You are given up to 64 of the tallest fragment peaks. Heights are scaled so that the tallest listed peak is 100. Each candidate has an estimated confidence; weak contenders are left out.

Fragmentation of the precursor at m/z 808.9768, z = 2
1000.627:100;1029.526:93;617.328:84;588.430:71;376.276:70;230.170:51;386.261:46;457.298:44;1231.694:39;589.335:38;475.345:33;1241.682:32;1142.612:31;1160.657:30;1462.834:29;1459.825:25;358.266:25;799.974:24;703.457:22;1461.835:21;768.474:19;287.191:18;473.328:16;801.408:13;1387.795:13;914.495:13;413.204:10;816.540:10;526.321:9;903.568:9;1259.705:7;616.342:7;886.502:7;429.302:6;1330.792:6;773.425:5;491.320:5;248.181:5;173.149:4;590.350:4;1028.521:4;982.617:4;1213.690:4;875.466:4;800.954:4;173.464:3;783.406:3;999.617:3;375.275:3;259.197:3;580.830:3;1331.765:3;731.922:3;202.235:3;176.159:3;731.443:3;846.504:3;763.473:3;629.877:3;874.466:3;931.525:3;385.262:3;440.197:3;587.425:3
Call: [TMT6plex]-GVAC[Carbamidomethyl]PSLDIVK[TMT6plex]
Probability: 0.99
Alternatives: nothing close
Calculated monoisotopic mass: 1615.9373 Da
Cleavages seen: 10 of 10
From protein: H(+)-transporting two-sector ATPase (CHLRE_10g461050v5, A8I164)
Species: Chlamydomonas reinhardtii
Marked peaks:
- y1, 376.276
- y2, 475.345
- y3, 588.430
- y4, 703.457
- y5, 816.540
- y6, 903.568
- y7, 1000.627
- y8, 1160.657
- y8^2, 580.830
- y9, 1231.694
- b1, 287.191
- b2, 386.261
- b3, 457.298
- b4, 617.328
- b6, 801.408
- b7, 914.495
- b8, 1029.526
- b9, 1142.612
- b10, 1241.682
- y7-18, 982.617
- y9-18, 1213.690
- b6-18, 783.406
- a1, 259.197
- a2, 358.266
- a3, 429.302
- a4, 589.335
- a7, 886.502
- prec-18^2, 799.974
- PSLD internal, 413.204
- cleaved tag, 230.170

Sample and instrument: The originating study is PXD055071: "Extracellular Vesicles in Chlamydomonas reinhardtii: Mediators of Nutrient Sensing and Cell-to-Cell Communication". The sample is from Chlamydomonas reinhardtii. Cells grown in TAP or nitrogen-free TAP under continuous light at 25 °C; extracellular vesicles isolated from culture medium and proteins analysed by LC-MS/MS on an Orbitrap Fusion. Sample details: material: extracellular vesicles from culture medium. The digesting enzyme was trypsin. The fragmentation method was HCD, and the measurements were made on Orbitrap Fusion.